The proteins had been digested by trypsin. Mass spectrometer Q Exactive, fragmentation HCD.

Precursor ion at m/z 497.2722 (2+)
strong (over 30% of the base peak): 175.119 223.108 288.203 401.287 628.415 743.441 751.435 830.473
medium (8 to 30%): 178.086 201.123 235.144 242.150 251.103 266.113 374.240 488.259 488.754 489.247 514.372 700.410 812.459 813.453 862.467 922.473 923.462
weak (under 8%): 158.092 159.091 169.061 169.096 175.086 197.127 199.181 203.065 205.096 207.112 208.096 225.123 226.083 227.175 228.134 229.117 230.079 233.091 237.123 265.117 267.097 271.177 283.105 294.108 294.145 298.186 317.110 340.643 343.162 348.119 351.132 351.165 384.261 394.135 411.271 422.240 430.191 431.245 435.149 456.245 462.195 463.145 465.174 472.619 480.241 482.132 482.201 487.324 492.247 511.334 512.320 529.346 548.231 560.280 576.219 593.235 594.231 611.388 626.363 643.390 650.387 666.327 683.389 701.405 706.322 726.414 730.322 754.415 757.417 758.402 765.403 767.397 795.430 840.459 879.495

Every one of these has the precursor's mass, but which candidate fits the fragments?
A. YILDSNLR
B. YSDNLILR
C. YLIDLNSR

Candidate B. Matched b and y ions: 3 for A, 8 for B and 2 for C.

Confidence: very strong
Assignments: y1 at 175.119 | y2 at 288.203 | y3 at 401.287 | y4 at 514.372 | y5 at 628.415 | y6 at 743.441 | y7 at 830.473 | b2 at 251.103 | y1-NH3 at 158.092 | y2-NH3 at 271.177 | y3-NH3 at 384.261 | y5-NH3 at 611.388 | y6-NH3 at 726.414 | y7-H2O at 812.459 | y7-NH3 at 813.453 | b2-H2O at 233.091 | b3-H2O at 348.119 | b4-NH3 at 463.145 | a2 at 223.108 | p-NH3^2 at 488.754 | internal-LI-CO at 199.181 | internal-SD at 203.065 | internal-LI at 227.175 | internal-NL at 228.134 | internal-DN at 230.079 | internal-SDN at 317.110 | internal-DNL at 343.162 | internal-SDNL at 430.191 | internal-DNLI at 456.245
Likely co-fragmented peptide: LQTYLGGIK (2+), giving b2 at 242.150 | y4 at 374.240 | y5 at 487.324 | y6 at 650.387 | y7 at 751.435 | y8 at 879.495